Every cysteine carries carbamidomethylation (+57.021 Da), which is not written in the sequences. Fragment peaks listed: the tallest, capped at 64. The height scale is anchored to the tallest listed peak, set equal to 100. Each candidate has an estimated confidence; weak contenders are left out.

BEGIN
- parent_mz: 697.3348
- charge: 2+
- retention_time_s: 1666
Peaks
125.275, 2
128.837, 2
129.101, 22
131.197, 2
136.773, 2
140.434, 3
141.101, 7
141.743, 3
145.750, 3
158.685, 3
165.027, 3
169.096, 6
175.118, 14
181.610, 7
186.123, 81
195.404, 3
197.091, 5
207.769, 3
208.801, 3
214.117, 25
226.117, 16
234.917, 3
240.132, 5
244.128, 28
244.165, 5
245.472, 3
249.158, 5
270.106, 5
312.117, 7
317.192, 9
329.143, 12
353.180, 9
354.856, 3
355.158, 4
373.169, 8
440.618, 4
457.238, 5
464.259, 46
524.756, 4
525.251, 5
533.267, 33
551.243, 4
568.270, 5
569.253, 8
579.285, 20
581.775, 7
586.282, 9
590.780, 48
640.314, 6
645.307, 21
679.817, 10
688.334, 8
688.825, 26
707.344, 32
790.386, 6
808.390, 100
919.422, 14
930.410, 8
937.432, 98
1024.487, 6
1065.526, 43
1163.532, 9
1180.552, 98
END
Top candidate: NVDKETQDFAAR
ID confidence: almost certain
Also possible: none in contention
Elemental formula: C58H92N18O22
Matched intensity: 82%
Bonds covered: 10 of 11
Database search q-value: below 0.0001
Fragment ions:
- 808.390: y7
- 937.432: y8
- 1180.552: y10
- 186.123: a2
- 590.780: y10++
- 464.259: y4
- 1065.526: y9
- 533.267: y9++
- 707.344: y6
- 244.128: DK internal
- 688.825: precursor-NH3++
- 214.117: b2
- 579.285: y5
- 919.422: y8-H2O
- 175.118: y1
- 329.143: b3
- 317.192: y3
- 1163.532: y10-NH3
- 586.282: b5
- 569.253: b5-NH3
- 373.169: DKE internal
- 930.410: b8
- 688.334: precursor-H2O++
- 581.775: y10-H2O++
- 312.117: b3-NH3
- 790.386: y7-H2O
- 640.314: y11++
- 568.270: b5-H2O
- 197.091: b2-NH3
- 457.238: b4
- 524.756: y9-NH3++
- 355.158: DKE-H2O internal

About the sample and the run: The sample was digested using trypsin. For these measurements the instrument was Orbitrap Fusion Lumos and fragmentation was done by HCD.